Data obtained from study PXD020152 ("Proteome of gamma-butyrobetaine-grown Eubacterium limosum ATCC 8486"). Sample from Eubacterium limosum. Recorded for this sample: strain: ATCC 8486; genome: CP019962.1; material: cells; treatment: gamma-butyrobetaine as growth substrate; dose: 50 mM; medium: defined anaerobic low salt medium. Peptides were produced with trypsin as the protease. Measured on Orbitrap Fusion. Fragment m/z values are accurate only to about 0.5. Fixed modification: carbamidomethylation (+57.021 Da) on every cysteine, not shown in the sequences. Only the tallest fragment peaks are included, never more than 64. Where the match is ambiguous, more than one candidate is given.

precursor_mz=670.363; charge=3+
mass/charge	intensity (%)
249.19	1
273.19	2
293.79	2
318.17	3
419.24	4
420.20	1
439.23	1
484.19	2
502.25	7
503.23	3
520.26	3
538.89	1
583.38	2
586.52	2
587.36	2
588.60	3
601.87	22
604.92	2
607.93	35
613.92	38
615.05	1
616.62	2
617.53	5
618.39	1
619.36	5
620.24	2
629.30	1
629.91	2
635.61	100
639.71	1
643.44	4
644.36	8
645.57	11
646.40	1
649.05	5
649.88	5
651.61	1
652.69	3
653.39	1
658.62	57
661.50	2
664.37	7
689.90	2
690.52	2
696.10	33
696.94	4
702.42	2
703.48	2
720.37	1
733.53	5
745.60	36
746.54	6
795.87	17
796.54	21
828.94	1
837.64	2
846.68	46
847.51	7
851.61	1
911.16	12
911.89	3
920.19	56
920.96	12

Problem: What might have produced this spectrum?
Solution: GLFTTVTNVNFNDPTIKK
Confidence: 0.99

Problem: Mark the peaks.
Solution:
* 293.79 = y5++
* 318.17 = b3
* 419.24 = b4
* 420.20 = b4 M+1
* 502.25 = b5-H2O
* 503.23 = b5-H2O M+1
* 520.26 = b5
* 586.52 = y5
* 613.92 = y16+++
* 619.36 = b6
* 620.24 = b6 M+1
* 645.57 = y11++
* 696.10 = y12++
* 745.60 = y13++
* 795.87 = y14++
* 846.68 = y15++
* 911.16 = y16-H2O++
* 920.19 = y16++

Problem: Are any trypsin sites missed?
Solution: 1, after K17.

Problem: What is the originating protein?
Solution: Hydroxylamine reductase (hcp, A0A6N3GR39), residues 65 to 82.

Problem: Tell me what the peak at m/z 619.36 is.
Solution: m/z 619.36 is labelled b6, which refers to the first 6 residues (GLFTTV), charge 1+.

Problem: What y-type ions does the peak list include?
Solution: y5, y11, y12, y13, y14, y15 and y16.